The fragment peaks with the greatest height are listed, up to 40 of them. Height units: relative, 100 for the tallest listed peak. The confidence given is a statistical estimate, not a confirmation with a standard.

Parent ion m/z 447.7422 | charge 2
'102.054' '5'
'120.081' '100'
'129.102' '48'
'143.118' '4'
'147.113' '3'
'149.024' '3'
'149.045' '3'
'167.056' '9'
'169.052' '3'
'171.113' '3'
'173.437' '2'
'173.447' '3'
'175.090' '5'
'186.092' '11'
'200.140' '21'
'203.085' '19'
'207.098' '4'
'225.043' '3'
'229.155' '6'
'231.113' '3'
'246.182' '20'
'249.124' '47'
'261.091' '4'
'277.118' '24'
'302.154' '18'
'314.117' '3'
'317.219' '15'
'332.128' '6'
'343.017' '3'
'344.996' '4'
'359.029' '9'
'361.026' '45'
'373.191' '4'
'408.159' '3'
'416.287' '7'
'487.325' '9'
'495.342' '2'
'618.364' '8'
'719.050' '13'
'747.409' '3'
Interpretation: FEMAVAKV (prob. 99%)
PTMs: none; Calculated mass: 893.4681 Da; Precursor mass error: +2.0 ppm; Share of listed intensity explained: 66%; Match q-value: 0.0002; Protein: 26S proteasome regulatory subunit 8 (PSMC5, P62195); Residues: 383-390; Neutral mass: 893.470 Da; Residues whose order the peaks leave open: K7-V8
Explained peaks: 102.054 imm E, 120.081 imm F, 143.118 internal AV-CO, 171.113 internal AV, 175.090 internal MA-CO, 200.140 internal AK, 203.085 internal MA, 229.155 y2-NH3, 246.182 y2, 249.124 a2, 261.091 internal EM, 277.118 b2, 302.154 internal MAV, 314.117 internal EMA-H2O, 317.219 y3, 332.128 internal EMA, 373.191 internal MAVA, 408.159 b3, 416.287 y4, 487.325 y5, 618.364 y6, 747.409 y7

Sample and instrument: Sample from Homo sapiens. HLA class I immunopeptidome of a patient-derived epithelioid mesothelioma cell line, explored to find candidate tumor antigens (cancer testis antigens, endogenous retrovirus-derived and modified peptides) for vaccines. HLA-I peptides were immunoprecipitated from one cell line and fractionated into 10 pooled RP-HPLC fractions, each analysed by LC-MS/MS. The analysis was done without digesting the sample with a protease. Mass spectrometer used: Orbitrap Fusion.